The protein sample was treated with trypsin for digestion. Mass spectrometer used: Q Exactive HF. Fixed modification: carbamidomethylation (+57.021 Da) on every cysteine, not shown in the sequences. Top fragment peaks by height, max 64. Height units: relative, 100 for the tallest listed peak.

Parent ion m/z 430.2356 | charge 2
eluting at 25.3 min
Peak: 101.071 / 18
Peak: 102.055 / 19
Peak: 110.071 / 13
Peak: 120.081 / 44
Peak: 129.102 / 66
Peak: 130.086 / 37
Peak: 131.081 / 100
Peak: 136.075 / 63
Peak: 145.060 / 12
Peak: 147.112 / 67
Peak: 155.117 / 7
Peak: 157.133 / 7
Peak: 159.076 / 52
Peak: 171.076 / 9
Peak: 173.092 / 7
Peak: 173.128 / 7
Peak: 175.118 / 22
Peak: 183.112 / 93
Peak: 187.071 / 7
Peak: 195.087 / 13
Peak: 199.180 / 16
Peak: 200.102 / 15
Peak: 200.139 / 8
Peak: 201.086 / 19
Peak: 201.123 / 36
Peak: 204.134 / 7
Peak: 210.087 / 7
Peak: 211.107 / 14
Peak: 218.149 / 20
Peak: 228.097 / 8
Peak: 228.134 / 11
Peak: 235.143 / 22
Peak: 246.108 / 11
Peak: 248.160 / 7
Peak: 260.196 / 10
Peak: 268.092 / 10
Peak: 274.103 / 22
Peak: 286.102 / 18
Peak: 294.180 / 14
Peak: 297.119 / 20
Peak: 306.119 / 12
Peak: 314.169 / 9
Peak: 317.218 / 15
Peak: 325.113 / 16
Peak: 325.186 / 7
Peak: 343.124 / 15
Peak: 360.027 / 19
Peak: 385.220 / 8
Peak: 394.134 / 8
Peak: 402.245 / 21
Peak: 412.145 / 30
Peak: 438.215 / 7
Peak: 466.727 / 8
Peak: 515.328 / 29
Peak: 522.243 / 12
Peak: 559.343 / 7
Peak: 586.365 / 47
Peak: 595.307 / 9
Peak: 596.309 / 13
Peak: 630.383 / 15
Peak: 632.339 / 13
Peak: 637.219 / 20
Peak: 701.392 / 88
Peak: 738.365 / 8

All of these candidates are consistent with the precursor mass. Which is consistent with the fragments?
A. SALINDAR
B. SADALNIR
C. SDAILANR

Choice B (SADALNIR). Matches (b and y ions) = 3 for A, 7 for B and 3 for C.

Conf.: secure, 98%
Peak assignments: a2 at 131.081, b2 at 159.076, y1 at 175.118, a3 at 246.108, b3 at 274.103, y3-NH3 at 385.220, y3 at 402.245, y4 at 515.328, y5 at 586.365, y6 at 701.392